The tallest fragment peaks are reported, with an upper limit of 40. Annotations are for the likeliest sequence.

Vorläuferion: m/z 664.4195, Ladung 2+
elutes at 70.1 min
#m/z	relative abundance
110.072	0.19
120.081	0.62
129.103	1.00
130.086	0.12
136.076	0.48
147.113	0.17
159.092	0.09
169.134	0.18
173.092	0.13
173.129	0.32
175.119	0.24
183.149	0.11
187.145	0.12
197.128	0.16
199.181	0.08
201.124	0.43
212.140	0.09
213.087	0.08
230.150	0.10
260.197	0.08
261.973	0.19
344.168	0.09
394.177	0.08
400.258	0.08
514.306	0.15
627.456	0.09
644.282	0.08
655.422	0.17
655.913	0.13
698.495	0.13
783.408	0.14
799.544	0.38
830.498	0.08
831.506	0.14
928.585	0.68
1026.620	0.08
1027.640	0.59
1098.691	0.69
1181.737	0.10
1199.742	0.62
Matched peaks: 175.12: y(1) +R, 627.46: y(5), 698.50: y(6) +A, 799.54: y(7) +T, 928.59: y(8) +E, 1098.69: y(10) +AV, 1199.74: y(11) +T, 230.15: b(2) +KT, 400.26: b(4) +AV, 1181.74: y(11)-H2O, 212.14: b(2)-H2O, 655.42: parent-H2O++, 655.91: parent-NH3++, 173.09: internal TA
Sequence: KTAVETAILLLR
Reliability: very strong
Modified residues: none | Elemental formula: C60H110N16O17 | Monoisotopic mass: 1326.8235 Da | Error: +0.7 ppm | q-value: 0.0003 | Species: Danio rerio | Measured neutral mass: 1326.824 Da | Specificity: one end was not made by the enzyme

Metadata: Sampled organism(s): Danio rerio. Sample details: material: gastrointestinal tract. Peptides were generated by digestion with trypsin. The mass spectrometer used was Q Exactive HF, with HCD as the fragmentation method.